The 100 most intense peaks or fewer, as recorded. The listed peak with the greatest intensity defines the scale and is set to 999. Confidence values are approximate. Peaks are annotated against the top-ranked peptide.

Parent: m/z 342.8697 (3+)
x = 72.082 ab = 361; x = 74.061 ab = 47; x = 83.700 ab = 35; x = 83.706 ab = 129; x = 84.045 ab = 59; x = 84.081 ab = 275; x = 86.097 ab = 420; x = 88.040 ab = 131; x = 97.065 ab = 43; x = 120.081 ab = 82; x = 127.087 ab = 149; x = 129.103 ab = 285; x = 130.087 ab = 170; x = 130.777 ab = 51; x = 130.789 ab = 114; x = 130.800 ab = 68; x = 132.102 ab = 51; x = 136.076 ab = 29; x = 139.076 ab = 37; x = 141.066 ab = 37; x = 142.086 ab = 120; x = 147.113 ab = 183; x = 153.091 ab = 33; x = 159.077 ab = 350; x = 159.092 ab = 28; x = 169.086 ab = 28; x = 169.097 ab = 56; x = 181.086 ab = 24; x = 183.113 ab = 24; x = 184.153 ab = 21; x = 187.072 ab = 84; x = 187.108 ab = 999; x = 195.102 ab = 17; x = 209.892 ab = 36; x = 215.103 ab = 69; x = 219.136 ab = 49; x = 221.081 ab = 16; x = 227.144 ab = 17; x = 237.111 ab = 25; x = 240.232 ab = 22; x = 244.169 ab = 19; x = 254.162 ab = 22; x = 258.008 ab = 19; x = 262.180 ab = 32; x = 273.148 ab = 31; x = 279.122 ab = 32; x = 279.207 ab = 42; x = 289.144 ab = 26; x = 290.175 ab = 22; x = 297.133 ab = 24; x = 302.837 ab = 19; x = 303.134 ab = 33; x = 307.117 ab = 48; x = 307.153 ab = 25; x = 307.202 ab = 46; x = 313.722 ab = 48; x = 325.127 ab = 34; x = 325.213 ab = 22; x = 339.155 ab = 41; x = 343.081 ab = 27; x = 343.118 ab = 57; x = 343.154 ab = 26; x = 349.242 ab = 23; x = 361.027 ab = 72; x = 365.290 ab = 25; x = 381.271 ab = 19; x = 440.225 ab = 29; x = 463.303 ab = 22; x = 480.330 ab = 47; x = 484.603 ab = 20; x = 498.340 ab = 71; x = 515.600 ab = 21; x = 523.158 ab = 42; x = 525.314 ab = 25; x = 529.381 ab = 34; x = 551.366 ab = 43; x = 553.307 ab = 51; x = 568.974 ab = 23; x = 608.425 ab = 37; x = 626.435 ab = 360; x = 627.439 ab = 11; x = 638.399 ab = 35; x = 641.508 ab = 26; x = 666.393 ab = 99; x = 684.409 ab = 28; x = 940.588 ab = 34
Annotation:
ion	m/z
imm V	72.08
y1++	74.06
imm K-NH3	84.08
imm L/I	86.10
a1	88.04
y1-H2O	129.10
y1-NH3	130.09
y1	147.11
int(DA-CO)	159.08
int(AP)	169.10
int(DA)	187.07
a2	187.11
b2	215.10
int(PR)	254.16
y5++	313.72
y6++	349.24
int(DAPR)	440.23
int(PRLL)	480.33
y4	529.38
y5	626.44
y5 M+1	627.44
Putative peptide: DVDAPRLLK (very strong, 99%)
Theoretical neutral mass: 1025.5869 Da | Share of listed intensity explained: 60% | Bond coverage: 5 of 8 | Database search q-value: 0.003 | Protein: SEC14-like protein 1 (SEC14L1, Q92503) | Location: 62-70 | Residues the ladder does not order: D1-V2, R6-L8

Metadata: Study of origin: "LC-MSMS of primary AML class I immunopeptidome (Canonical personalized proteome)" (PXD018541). Material from Homo sapiens was analysed. The sample: material: leukemic blasts; clinical group: acute myeloid leukemia; extract: MHC class I peptides. Protease digestion: not performed. Note that the instrument was Q Exactive HF.